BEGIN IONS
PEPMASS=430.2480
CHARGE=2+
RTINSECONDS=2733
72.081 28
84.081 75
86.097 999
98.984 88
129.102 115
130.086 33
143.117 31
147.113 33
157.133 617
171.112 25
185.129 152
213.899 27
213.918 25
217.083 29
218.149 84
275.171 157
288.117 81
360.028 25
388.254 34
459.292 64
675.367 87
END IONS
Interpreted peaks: y1 147.113; y2 218.149; y3 275.171; y4 388.254; y5 459.292; y7 675.367; b2 185.129; y1-H2O 129.102; y1-NH3 130.086; a2 157.133; internal-LG-CO 143.117; internal-LG 171.112; internal-TD 217.083; internal-TDA 288.117; imm. K-NH3 84.081; imm. L/I 86.097
Best match: ALTDALGAK, probability 99%
Modified residues: none; Elemental formula: C37H66N10O13; Error: +0.4 ppm; Explained intensity: 93%; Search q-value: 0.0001; Order taken from the database: A1-L2, T3-D4

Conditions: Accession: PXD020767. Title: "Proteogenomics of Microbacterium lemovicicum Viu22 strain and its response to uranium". Taxon: Microbacterium sp. LEw-1055. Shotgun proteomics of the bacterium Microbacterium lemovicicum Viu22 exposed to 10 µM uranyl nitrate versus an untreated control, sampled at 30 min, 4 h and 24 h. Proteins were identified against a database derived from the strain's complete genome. Proteins were cut into peptides with trypsin. Measured on Q Exactive HF.